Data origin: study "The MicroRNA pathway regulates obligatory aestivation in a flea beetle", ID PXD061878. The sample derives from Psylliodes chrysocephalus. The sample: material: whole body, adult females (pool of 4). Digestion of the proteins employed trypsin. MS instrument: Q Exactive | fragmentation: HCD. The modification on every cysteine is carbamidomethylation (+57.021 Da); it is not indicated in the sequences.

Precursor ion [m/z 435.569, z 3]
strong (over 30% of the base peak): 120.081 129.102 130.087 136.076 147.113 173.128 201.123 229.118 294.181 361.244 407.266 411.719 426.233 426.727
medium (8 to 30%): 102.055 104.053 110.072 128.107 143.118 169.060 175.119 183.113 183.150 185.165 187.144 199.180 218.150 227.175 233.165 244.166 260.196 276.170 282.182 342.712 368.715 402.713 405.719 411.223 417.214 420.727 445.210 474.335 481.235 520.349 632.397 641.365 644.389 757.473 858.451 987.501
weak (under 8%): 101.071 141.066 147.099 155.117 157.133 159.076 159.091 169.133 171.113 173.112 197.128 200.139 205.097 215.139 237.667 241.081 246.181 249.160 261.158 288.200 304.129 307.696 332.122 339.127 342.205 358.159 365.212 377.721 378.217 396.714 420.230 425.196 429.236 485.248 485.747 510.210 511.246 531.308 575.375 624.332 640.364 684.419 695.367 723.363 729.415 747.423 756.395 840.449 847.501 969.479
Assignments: 102.055 immonium E, 129.102 y1-H2O, 130.087 y1-NH3, 147.113 y1, 173.128 a2, 183.113 b2-H2O, 201.123 b2, 237.667 y4++, 260.196 y2, 282.182 b3-H2O, 307.696 y6-H2O++, 358.159 internal VEE, 361.244 y3, 365.212 y7-H2O++, 411.223 b4-H2O, 429.236 b4, 575.375 y5, 632.397 y6, 729.415 y7-H2O, 747.423 y7, 858.451 y8-H2O, 987.501 y9-H2O
Rank 1: VTVEEDGTITIK
Match confidence: firm, 99%
Modifications: none; Molecular formula: C56H97N13O22; Calculated mass: 1303.6871 Da; Share of listed intensity explained: 37%; Cleavages seen: 9 of 11; Measured neutral mass: 1303.685 Da; Order not shown by the fragments: V1-T2, V3-E4